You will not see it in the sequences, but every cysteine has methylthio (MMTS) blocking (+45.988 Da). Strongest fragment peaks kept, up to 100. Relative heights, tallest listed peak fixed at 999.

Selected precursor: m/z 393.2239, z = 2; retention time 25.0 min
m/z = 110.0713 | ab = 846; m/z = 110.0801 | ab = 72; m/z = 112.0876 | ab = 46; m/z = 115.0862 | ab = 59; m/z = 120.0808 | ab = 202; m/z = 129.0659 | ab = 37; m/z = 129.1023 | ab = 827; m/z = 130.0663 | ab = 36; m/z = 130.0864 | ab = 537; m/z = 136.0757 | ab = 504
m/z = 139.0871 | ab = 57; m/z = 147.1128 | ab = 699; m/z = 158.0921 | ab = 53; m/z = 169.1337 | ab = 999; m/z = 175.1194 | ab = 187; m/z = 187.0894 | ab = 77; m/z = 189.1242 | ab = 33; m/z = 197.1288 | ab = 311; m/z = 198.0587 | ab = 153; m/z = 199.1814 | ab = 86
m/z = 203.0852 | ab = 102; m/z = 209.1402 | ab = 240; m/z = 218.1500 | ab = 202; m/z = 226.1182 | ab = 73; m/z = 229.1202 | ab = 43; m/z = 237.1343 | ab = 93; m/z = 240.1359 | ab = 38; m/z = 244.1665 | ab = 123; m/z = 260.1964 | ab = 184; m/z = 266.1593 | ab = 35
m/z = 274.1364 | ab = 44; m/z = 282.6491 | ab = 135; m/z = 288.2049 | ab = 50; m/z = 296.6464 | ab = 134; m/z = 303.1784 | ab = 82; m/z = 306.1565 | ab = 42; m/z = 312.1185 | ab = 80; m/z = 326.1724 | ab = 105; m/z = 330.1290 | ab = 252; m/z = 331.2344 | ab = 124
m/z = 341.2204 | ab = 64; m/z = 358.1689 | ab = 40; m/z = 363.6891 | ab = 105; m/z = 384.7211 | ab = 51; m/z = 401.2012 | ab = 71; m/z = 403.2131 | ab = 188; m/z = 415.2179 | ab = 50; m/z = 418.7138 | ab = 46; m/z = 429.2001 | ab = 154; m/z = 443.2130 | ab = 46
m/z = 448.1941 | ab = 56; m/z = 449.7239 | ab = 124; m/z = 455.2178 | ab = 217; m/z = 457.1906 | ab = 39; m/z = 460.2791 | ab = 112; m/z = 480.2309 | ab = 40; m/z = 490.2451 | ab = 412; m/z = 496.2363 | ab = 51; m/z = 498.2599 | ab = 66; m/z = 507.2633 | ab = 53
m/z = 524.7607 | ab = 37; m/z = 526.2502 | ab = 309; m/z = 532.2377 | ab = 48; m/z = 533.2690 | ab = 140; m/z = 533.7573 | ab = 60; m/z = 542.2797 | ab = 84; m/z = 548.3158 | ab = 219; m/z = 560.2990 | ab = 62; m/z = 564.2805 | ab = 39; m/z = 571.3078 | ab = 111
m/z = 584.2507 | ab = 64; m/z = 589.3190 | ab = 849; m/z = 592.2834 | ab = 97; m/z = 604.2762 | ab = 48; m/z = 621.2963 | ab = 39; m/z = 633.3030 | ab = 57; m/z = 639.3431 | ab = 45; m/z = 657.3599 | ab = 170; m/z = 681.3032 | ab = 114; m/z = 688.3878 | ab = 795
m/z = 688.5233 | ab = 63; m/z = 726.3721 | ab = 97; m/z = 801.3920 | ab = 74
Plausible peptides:
#1 PVEEALK | tentative
#2 VPEEALK | speculative
These differ by one swap of neighbours.
Ions assigned under the best match: a2 169.1337, y5 589.3190, y1-H2O 129.1023, y6 688.3878, y1 147.1128, y1-NH3 130.0864, b2 197.1288, b5 526.2502, EEA internal 330.1290, b4 455.2178, y2 260.1964, VEEA internal 429.2001, y3 331.2344, y4 460.2791, y5-H2O 571.3078, b3 326.1724, EEA-H2O internal 312.1185, a5 498.2599, EEAL internal 443.2130, b6 639.3431

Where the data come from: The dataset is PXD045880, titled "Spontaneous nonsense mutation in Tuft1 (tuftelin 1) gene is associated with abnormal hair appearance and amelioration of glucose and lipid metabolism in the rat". Sampled organism(s): Rattus norvegicus. Conditions of this sample: strain: BXH6 recombinant inbred; material: liver; genotype: Tuft1 nonsense mutant. Digestion of the proteins employed trypsin. Instrument = Orbitrap Exploris 480; fragmentation = HCD.